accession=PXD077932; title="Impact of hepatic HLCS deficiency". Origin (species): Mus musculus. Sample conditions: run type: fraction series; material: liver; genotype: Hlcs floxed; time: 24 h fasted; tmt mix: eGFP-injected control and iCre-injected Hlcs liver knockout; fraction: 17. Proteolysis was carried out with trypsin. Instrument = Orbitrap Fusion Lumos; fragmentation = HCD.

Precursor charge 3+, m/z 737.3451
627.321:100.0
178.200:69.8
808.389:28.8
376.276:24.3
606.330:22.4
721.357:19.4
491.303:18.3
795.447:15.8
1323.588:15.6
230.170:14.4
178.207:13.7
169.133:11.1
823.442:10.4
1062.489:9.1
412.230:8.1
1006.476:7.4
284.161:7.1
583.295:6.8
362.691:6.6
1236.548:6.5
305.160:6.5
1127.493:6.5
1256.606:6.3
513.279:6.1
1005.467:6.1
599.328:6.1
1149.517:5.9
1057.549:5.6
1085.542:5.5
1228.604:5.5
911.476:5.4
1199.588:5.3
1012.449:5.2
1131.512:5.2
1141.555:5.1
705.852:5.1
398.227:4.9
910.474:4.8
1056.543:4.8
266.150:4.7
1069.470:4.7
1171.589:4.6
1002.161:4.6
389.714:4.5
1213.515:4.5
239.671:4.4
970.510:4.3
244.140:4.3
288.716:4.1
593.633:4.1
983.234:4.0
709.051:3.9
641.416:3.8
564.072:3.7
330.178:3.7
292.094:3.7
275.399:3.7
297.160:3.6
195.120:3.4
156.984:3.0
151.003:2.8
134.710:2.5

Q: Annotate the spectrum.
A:
- intact tag, 230.170
- b2, 244.140
- internal-PVS-H2O, 266.150
- internal-PVS, 284.161
- internal-GM(ox)S, 292.094
- b6-H2O^2, 305.160
- b7^2, 362.691
- y1, 376.276
- b4, 412.230
- y2, 491.303
- b5, 513.279
- a6, 599.328
- y3, 606.330
- b6, 627.321
- y4, 721.357
- a8, 795.447
- y5, 808.389
- b8, 823.442
- b9, 910.474
- b9+i, 911.476
- y8-CH4SO, 1005.467
- y8-CH4SO+i, 1006.476
- y7, 1012.449
- y9-CH4SO, 1062.489
- y8, 1069.470
- b12, 1141.555
- y10-CH4SO, 1149.517
- y10, 1213.515
- y11-CH4SO, 1236.548
- y12-CH4SO, 1323.588

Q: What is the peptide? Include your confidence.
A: RSPATNPVSSSGGGM(ox)SDDDK(tmt) - very high

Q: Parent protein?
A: Conserved oligomeric Golgi complex subunit 2 (Cog2, Q921L5), residues 664 to 683.

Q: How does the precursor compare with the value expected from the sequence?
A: Calculated m/z: 737.3446; error: +0.7 ppm.